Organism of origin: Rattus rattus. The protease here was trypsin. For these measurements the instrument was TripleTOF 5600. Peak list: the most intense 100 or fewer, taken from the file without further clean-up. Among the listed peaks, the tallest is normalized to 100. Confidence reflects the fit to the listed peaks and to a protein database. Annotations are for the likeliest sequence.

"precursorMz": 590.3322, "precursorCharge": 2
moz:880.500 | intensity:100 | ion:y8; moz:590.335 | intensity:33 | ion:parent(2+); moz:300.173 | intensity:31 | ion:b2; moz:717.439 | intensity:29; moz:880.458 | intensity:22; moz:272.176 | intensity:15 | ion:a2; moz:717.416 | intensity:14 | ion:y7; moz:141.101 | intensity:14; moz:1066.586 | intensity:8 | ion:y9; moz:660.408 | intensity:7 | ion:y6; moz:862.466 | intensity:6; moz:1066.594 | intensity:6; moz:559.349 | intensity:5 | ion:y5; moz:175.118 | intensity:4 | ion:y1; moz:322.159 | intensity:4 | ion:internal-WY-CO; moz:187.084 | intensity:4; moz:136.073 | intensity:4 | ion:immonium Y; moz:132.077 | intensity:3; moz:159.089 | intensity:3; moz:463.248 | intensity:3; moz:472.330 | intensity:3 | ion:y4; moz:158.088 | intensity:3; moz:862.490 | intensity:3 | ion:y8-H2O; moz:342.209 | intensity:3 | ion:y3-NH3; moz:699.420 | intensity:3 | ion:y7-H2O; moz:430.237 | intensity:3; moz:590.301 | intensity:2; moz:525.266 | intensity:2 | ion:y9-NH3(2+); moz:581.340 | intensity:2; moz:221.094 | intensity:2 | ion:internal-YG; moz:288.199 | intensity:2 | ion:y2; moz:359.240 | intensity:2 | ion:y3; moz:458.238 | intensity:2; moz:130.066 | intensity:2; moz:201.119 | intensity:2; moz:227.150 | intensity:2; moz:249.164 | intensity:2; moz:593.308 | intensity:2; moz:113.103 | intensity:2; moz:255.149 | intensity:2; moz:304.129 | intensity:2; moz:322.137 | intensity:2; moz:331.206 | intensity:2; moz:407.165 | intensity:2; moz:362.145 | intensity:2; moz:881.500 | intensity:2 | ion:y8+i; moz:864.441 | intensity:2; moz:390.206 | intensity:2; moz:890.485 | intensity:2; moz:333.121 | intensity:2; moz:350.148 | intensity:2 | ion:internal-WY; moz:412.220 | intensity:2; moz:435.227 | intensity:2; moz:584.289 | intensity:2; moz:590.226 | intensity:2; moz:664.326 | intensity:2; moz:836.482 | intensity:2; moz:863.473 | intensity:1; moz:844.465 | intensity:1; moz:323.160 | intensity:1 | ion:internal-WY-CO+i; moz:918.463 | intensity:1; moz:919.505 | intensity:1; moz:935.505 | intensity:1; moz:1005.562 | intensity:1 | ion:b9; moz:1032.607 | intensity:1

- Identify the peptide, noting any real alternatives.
  LWYGTSLALR - 99%

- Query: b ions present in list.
  b2 and b9.

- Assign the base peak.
  The ion y8 accounts for m/z 880.500: the last 8 residues (YGTSLALR), charge 1+.

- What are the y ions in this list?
  y1, y2, y3, y4, y5, y6, y7, y8 and y9.

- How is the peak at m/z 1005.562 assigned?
  Identity of m/z 1005.562: b9 - the first 9 residues (LWYGTSLAL), charge 1+.